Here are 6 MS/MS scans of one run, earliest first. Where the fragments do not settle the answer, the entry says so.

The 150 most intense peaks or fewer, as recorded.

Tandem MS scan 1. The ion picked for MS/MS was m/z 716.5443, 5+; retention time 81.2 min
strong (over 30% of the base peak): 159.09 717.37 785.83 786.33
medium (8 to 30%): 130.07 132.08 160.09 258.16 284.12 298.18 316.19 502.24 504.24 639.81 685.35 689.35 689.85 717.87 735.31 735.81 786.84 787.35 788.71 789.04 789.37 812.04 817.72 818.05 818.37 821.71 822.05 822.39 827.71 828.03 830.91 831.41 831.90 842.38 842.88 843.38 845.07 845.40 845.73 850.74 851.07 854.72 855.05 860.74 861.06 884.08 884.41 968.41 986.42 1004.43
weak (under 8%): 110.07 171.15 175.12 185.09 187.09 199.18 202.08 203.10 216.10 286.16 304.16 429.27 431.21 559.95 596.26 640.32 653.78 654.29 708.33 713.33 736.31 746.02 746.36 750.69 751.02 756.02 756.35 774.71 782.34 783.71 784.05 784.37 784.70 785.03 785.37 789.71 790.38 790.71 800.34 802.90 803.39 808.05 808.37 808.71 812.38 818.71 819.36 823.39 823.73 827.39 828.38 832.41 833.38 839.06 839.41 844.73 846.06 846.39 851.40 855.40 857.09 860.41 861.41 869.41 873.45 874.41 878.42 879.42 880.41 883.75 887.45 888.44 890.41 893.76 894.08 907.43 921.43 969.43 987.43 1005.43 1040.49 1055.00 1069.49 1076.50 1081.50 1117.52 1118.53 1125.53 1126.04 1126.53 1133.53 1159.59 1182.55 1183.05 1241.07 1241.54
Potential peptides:
- (+57.02)-MLNHAPSVQIHDVPADLLTYDRTDEADAEER (prob. 30%)
- other (prob. 70%)
Fragment matches:
- H immonium, 110.07
- y1, 175.12
- PAD internal, 284.12
- y2-H2O, 286.16
- y2, 304.16
- y4, 504.24
- y10++, 596.26
- y11++, 653.78
- y12++, 735.31
- y12++ 13C, 735.81
- y12++ 13C2, 736.31
- y13++, 785.83
- y13++ 13C, 786.33
- y13++ 13C2, 786.84
- y13++ 13C3, 787.35
- b7, 808.37
- y7, 819.36
- y14-H2O++, 833.38
- y14++, 842.38
- y14++ 13C, 842.88
- y14++ 13C2, 843.38
- b8, 907.43
- y18++, 1040.49
- y19-NH3++, 1081.50

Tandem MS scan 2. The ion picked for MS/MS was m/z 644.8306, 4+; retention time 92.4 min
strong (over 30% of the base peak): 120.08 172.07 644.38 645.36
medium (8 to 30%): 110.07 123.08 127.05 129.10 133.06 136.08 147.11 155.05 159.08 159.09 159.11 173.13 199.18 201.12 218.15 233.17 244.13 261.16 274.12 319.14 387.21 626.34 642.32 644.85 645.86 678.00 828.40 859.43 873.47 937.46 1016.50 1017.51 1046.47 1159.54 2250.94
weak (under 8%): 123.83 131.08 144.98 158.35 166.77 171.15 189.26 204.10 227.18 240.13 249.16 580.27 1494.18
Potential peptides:
- GNFILSAGVDKTTIIW(+31.99)DAHTGEAK (prob. 40%)
- other (prob. 60%)
Fragment matches:
- H immonium, 110.07
- F immonium, 120.08
- y1-H2O, 129.10
- SA-CO internal, 131.08
- y1, 147.11
- b2-NH3, 155.05
- SA internal, 159.08
- W immonium, 159.09
- b2, 172.07
- IL-CO internal, 199.18
- y2-NH3, 201.12
- y2, 218.15
- IL internal, 227.18
- FI-CO internal, 233.17
- y5-H2O++, 244.13
- FI internal, 261.16
- b3, 319.14
- y10++, 580.27
- y6, 642.32
- y19+++, 678.00
- y15++, 859.43
- y17++, 937.46
- y19++, 1016.50
- y10, 1159.54

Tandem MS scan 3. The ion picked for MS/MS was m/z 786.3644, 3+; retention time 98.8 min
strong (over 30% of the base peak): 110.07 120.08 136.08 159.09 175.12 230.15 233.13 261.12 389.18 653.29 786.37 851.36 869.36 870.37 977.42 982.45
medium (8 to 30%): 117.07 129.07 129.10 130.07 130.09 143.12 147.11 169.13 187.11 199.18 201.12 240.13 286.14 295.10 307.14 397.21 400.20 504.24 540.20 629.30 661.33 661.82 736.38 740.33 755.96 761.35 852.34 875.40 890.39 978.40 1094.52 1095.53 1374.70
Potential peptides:
- (+57.02)-SEHEISEIIDGLSEQENNEK (prob. 50%)
- SEH(+57.02)EISEIIDGLSEQENNEK (prob. 15%)
- other (prob. 35%)
Localization is not certain.
Fragment matches (top candidate):
- H immonium, 110.07
- a1, 117.07
- y1-H2O, 129.10
- y2-NH3++, 130.07
- y1-NH3, 130.09
- y1, 147.11
- IDG internal, 286.14
- y4, 504.24
- b4, 540.20
- b5, 653.29
- b6, 740.33
- y6, 761.35
- b7-H2O, 851.36
- b7, 869.36
- b7 13C, 870.37
- y7, 890.39
- y8, 977.42
- b8, 982.45

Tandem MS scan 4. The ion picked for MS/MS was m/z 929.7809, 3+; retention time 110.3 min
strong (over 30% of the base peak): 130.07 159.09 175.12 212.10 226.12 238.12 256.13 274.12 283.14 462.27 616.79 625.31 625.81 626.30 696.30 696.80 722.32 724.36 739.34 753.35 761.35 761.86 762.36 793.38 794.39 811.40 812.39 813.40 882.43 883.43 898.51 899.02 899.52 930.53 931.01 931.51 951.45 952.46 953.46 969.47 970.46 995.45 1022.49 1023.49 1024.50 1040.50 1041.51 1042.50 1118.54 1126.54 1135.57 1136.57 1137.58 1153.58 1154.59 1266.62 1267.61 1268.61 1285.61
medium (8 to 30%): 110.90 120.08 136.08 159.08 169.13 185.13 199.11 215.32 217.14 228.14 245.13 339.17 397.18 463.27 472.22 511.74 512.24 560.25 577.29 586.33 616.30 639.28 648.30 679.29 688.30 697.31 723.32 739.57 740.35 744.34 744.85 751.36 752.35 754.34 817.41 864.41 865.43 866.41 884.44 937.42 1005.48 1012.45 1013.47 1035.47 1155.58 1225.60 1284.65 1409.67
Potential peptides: unidentified

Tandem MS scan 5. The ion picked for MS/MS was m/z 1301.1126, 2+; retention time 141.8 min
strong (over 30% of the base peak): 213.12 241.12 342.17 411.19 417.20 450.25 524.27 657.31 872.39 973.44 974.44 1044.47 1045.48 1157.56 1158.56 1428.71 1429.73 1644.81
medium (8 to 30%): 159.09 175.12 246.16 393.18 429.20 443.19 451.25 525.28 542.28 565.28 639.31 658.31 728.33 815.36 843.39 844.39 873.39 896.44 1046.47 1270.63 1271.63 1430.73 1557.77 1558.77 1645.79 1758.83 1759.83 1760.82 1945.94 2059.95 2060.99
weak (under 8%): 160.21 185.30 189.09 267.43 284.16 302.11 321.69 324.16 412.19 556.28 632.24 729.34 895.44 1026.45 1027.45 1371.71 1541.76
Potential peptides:
- (+26.02)-DVTSLDWNSEGTLLATGSYDGFAR (prob. 90%)
Mods: an acetaldehyde adduct on the N-terminus | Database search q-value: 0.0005 | Protein's organism: Mus musculus
Fragment matches:
- W immonium, 159.09
- y1, 175.12
- TS internal, 189.09
- a2, 213.12
- b2, 241.12
- y2, 246.16
- DW internal, 302.11
- b3-H2O, 324.16
- b3, 342.17
- b4-H2O, 411.19
- b4-H2O 13C, 412.19
- TSLD internal, 417.20
- b4, 429.20
- y4, 450.25
- y4 13C, 451.25
- b5-H2O, 524.27
- b5-H2O 13C, 525.28
- b5, 542.28
- y5, 565.28
- b6-H2O, 639.31
- b6, 657.31
- b6 13C, 658.31
- y6, 728.33
- y6 13C, 729.34
- y7, 815.36
- b7, 843.39
- b7 13C, 844.39
- y8, 872.39
- y8 13C, 873.39
- y9, 973.44
- y9 13C, 974.44
- b9-H2O, 1026.45
- b9-H2O 13C, 1027.45
- b9, 1044.47
- b9 13C, 1045.48
- y11, 1157.56
- y11 13C, 1158.56
- y12, 1270.63
- y12 13C, 1271.63
- y13, 1371.71
- y14, 1428.71
- y14 13C, 1429.73
- y14 13C2, 1430.73
- b14, 1557.77
- b14 13C, 1558.77
- y16, 1644.81
- y17, 1758.83
- y17 13C, 1759.83
- y19, 2059.95

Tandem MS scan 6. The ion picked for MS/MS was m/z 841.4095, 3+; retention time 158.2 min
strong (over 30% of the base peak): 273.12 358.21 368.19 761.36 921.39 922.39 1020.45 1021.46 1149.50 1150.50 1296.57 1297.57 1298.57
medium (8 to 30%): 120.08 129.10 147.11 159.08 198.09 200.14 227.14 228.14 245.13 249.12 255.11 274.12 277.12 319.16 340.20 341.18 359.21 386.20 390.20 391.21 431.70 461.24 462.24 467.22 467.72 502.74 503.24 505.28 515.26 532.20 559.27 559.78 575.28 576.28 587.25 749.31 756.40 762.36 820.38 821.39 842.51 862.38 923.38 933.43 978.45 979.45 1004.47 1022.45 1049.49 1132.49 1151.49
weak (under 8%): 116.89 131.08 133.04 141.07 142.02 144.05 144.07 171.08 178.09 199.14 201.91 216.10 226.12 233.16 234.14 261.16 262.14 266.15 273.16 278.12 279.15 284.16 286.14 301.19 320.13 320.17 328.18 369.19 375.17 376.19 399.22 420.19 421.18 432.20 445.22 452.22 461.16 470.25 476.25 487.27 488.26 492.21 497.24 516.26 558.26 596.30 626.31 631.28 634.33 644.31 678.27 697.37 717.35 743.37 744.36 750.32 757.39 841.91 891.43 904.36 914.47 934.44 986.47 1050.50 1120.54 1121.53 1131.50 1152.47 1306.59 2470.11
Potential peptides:
- (+42.01)-YNTAADALAALVDAAASAPQM(+15.99)DVSK (prob. 30%)
- other (prob. 70%)
Fragment matches:
- y1-H2O, 129.10
- y1, 147.11
- a1, 178.09
- y2, 234.14
- b2, 320.13
- b3, 421.18
- b4, 492.21
- b6, 678.27
- b7, 749.31
- b7 13C, 750.32
- y7, 820.38
- b8, 862.38
- y8, 891.43
- y19-NH3++, 914.47
- b9, 933.43
- b9 13C, 934.44
- y9, 978.45
- y9 13C, 979.45
- b10-H2O, 986.47
- b10, 1004.47
- y10, 1049.49
- y10 13C, 1050.50
- y11, 1120.54
- y13, 1306.59

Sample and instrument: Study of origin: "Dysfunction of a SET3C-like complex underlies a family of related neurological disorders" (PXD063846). Organism(s): Mus musculus. The study asks how neurodevelopmental disorder genes TBLR1, ANKRD11 and SETD5 assemble with the NCoR corepressor into a SET3C-like complex, and whether pathogenic missense mutations disrupt it. Tagged wild-type or mutant baits (TBLR1-mCherry in TBLR1-null Flp-In T-REx 293 cells, EGFP-ANKRD11, EGFP-SETD5) were immunoprecipitated in triplicate transfections and co-purifying proteins were identified by mass spectrometry. Immunoprecipitation of tagged baits from transfected human 293 cells; in-gel or FASP trypsin digestion; nanoLC on 50 cm EASY-Spray C18 column, 190 min gradient; Orbitrap Fusion Lumos DDA or Orbitrap Exploris 480 DIA; MaxQuant. Conditions of this sample: strain: Flp-In T-REx 293; material: cells; genotype: TBLR1 knockout; treatment: bait: wild-type TBLR1-mCherry. Proteins were cut into peptides with trypsin. Fragmentation | HCD.